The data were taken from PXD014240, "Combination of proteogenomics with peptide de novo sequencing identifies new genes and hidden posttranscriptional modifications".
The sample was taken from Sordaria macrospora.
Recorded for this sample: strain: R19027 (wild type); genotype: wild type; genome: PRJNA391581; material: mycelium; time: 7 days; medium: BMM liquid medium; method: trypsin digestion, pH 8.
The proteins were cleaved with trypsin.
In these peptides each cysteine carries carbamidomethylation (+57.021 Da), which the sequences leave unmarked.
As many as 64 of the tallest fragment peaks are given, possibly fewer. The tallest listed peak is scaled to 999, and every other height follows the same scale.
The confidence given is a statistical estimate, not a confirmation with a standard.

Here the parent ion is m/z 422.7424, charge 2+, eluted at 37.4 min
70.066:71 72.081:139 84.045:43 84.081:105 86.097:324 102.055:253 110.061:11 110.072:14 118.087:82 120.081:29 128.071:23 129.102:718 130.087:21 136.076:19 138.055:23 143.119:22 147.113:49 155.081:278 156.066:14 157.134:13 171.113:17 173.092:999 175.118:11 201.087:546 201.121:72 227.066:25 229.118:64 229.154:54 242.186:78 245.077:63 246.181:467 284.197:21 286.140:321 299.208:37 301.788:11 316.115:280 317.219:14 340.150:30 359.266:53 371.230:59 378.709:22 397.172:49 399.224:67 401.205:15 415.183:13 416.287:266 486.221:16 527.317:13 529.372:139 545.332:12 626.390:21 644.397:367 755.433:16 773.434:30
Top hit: AEDLGLKV
P(correct): 0.99
Other possibilities: nothing close
Calculated monoisotopic mass: 843.4702 Da; Mass error: +0.1 ppm; Share of listed intensity explained: 75%; Bond coverage: 6 of 7; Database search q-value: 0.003; Source protein: Cytochrome b-c1 complex subunit 2, mitochondrial (SMACR_07797, A0A8S8ZML6); Precursor neutral mass: 843.470 Da; Specificity: one end was not made by the enzyme; Order taken from the database: A1-E2
Ion assignments: 118.087: y1+, 246.181: y2+, 359.266: y3+, 416.287: y4+, 529.372: y5+, 644.397: y6+, 201.087: b2+, 316.115: b3+, 486.221: b5+, 229.154: y2-NH3+, 626.390: y6-H2O+, 755.433: y7-H2O+, 378.709: y7-NH3++, 173.092: a2+, 143.119: int LG-CO, 171.113: int LG, 227.066: int ED-H2O, 229.118: int DL, 242.186: int LK, 245.077: int ED, 284.197: int LGL, 286.140: int DLG, 299.208: int GLK, 399.224: int DLGL, 415.183: int EDLG, 72.081: V immonium, 84.045: E-H2O immonium, 84.081: K-NH3 immonium, 86.097: L/I immonium, 102.055: E immonium